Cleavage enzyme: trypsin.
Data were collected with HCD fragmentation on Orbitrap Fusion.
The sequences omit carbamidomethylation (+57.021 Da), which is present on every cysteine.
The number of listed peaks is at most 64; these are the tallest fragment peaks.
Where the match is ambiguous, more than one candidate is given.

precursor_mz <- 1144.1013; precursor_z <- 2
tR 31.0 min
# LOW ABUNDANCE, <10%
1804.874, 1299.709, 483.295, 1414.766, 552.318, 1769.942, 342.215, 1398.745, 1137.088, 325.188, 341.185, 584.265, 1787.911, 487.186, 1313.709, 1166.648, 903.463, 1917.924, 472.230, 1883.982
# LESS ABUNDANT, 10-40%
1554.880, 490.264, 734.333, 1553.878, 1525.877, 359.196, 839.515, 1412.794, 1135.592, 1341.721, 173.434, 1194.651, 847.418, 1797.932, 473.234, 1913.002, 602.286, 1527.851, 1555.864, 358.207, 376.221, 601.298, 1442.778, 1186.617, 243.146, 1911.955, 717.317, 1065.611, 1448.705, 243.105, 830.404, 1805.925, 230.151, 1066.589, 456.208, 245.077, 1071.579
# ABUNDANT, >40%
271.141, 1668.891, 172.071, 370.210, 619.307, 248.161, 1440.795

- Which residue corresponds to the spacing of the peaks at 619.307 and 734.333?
  The residue mass of aspartate (D) is 115.027, which matches the gap of 115.026.

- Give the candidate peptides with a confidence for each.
  1. GNVVISIRPEEFVIDENQTK | firm

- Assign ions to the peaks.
  172.07 = b(2), 230.15 = y(2)-H2O, 243.15 = a(3), 245.08 = internal-DE, 248.16 = y(2), 271.14 = b(3), 342.22 = a(4), 358.21 = y(3)-H2O, 359.20 = y(3)-NH3, 370.21 = b(4), 376.22 = y(3), 473.23 = y(4)-NH3, 483.30 = b(5), 490.26 = y(4), 552.32 = b(6)-H2O, 601.30 = y(5)-H2O, 602.29 = y(5)-NH3, 619.31 = y(5), 717.32 = y(6)-NH3, 734.33 = y(6), 839.52 = b(8), 847.42 = y(7), 1065.61 = b(10), 1135.59 = precursor-NH3++, 1194.65 = b(11), 1341.72 = b(12), 1412.79 = a(13), 1440.80 = b(13), 1448.71 = y(12), 1525.88 = a(14), 1553.88 = b(14), 1554.88 = b(14) 13C, 1668.89 = b(15), 1769.94 = a(16), 1797.93 = b(16)